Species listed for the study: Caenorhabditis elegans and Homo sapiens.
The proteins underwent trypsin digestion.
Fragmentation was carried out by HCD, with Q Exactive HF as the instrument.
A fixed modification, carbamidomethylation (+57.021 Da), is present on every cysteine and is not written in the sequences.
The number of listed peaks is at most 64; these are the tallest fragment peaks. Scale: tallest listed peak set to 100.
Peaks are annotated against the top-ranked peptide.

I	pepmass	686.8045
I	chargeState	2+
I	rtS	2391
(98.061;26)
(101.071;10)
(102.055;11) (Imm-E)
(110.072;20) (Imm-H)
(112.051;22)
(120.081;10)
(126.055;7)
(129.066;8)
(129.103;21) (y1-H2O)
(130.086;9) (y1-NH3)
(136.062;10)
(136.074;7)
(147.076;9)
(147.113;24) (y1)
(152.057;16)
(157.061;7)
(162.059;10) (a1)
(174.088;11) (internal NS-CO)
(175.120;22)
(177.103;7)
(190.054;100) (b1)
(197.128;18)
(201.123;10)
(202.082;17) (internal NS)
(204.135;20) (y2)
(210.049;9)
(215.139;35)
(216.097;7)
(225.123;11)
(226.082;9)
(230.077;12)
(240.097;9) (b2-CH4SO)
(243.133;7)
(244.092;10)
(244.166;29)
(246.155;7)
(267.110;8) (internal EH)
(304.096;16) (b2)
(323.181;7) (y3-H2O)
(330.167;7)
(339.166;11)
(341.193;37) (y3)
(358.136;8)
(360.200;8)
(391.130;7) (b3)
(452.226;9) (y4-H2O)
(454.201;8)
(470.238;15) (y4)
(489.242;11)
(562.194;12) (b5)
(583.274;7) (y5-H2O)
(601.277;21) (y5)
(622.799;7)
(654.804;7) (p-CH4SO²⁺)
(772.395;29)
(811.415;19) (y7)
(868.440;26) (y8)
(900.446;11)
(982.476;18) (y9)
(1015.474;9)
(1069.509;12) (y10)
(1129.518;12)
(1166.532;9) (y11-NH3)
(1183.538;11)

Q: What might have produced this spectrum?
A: [+42.0106]-M[+15.9949]NSNGPLMEHGK (99%)

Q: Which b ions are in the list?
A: b1, b2, b3 and b5.